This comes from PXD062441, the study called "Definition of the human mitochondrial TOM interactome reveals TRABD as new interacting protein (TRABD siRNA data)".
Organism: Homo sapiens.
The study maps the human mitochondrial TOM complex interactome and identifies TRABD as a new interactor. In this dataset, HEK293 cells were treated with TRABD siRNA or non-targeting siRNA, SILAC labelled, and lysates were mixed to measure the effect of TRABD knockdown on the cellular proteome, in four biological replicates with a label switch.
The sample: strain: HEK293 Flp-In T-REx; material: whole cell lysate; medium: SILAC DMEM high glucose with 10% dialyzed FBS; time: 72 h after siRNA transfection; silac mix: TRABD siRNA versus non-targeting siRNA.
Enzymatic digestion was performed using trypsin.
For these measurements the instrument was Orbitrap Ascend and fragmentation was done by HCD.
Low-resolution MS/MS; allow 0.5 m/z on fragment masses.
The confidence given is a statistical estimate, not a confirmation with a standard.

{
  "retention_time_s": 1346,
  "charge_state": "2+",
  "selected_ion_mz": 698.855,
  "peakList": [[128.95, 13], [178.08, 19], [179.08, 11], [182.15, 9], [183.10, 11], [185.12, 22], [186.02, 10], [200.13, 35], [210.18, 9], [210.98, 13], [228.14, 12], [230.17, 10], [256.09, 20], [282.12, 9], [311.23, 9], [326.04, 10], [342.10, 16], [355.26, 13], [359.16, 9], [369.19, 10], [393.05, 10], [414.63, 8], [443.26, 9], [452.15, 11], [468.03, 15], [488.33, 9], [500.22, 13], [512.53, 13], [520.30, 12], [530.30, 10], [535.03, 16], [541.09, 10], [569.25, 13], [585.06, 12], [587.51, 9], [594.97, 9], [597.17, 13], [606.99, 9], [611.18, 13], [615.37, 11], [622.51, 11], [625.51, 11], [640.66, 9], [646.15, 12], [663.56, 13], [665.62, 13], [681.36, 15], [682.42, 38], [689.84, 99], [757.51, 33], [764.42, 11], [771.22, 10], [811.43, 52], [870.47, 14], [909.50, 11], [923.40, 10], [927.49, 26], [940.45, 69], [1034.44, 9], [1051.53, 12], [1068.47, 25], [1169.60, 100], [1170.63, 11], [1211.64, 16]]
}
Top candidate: QVTQEEGQQLAR(+10) (confidence 0.99)
Modifications: a heavy SILAC label on R12
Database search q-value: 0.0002
Source protein: Ras-related protein R-Ras2 (RRAS2, P62070)
Location: 136-147
Protein's organism: Homo sapiens
Neutral mass: 1395.695 Da
What each peak is: {"y1": 185.12, "a2": 200.13, "b2-18": 210.18, "b2": 228.14, "y2": 256.09, "b3-18": 311.23, "y3": 369.19, "y9^2+": 535.03, "b5-17": 569.25, "y5": 625.51, "y6": 682.42, "p-18^2+": 689.84, "y7": 811.43, "y8-17": 923.40, "y8": 940.45, "y9-17": 1051.53, "y9": 1068.47, "y10": 1169.60, "y10 iso1": 1170.63}